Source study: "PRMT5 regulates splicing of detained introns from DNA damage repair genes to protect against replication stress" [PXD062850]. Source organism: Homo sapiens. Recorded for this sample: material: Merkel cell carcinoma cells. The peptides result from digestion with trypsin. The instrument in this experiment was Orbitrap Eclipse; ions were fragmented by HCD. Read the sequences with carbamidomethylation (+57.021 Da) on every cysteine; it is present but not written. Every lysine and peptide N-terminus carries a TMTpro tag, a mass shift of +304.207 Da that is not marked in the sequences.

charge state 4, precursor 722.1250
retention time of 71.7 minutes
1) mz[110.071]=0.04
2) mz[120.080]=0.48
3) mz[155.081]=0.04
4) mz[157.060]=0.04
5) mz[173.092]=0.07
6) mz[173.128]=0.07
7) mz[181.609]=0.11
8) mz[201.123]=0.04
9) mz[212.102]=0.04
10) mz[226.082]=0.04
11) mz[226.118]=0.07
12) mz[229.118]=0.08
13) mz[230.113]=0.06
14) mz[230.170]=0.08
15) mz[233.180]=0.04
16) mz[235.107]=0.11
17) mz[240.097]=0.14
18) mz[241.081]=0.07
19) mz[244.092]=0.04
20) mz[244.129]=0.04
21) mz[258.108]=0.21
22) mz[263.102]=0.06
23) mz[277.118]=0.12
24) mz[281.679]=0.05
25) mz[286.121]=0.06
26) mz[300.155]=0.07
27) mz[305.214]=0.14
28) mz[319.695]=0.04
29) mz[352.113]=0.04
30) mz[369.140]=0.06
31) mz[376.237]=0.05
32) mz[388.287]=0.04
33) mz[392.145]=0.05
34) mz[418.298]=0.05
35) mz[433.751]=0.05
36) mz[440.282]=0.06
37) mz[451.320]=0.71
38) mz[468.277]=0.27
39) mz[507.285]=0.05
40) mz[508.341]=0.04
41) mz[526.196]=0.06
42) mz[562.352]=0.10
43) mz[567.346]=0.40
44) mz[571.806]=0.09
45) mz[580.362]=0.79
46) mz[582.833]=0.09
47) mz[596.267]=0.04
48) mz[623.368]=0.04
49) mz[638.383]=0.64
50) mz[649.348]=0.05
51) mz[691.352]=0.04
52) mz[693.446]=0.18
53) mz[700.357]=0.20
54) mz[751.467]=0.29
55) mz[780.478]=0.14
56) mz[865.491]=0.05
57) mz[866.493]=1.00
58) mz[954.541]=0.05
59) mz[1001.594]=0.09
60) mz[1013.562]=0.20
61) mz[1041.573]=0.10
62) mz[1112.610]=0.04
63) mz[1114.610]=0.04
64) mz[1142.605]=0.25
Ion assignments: 451.320 (y1 +K); 580.362 (y2 +E); 693.446 (y3 +L); 780.478 (y4 +S); 954.541 (y6 +SS); 1041.573 (y7 +S); 1112.610 (y8 +A); 468.277 (b1 +Y); 567.346 (b2 +V); 638.383 (b3 +A); 751.467 (b4 +L); 866.493 (b5 +D); 1013.562 (b6 +F); 1142.605 (b7 +E); 562.352 (y2-H2O); 281.679 (y2-H2O++); 440.282 (a1); 1114.610 (a7); 155.081 (int(AT-H2O)); 173.092 (int(AT)); 173.128 (int(SL-CO)); 201.123 (int(SL)); 212.102 (int(AAS-H2O)); 226.118 (int(ATA-H2O)); 229.118 (int(LD)); 230.113 (int(AAS)); 235.107 (int(DF-CO)); 240.097 (int(EQ-H2O)); 244.129 (int(ATA)); 258.108 (int(EQ)); 263.102 (int(DF)); 277.118 (int(FE)); 300.155 (int(ALD)); 392.145 (int(DFE)); 120.080 (immonium F); 305.214 (intact tag)
Call: YVALDFEQEMATAASSSSLEK [99%]
PTMs: only the fixed ones | Calculated monoisotopic mass: 2884.4661 Da | Matched intensity: 81% | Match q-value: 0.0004 | Measured neutral mass: 2884.471 Da | Peptide ends: one end was not made by the enzyme | Order taken from the database: Q8-A13